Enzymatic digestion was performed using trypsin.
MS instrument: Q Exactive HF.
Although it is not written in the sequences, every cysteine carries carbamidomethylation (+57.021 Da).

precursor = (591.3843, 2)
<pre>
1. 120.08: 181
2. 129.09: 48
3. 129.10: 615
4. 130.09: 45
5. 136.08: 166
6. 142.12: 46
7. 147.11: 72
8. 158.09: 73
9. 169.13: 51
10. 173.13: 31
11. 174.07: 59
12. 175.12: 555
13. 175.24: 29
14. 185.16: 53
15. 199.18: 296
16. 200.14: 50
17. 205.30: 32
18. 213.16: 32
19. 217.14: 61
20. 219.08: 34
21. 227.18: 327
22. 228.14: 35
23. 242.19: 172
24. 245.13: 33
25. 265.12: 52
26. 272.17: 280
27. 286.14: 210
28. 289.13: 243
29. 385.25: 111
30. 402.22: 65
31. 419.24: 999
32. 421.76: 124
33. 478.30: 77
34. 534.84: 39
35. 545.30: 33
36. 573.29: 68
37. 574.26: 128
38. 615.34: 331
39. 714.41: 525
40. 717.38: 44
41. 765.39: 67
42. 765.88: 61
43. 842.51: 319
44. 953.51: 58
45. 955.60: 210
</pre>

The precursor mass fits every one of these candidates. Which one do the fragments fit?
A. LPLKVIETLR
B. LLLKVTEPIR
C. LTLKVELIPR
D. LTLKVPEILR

B

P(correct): 99%
Assigned peaks:
175.12  y1+
714.41  y6+
615.34  y5+
227.18  b2+
842.51  y7+
199.18  a2+
955.60  y8+
242.19  int(LK)
421.76  y7++
385.25  y3+
478.30  y8++
158.09  y1-NH3+
534.84  y9++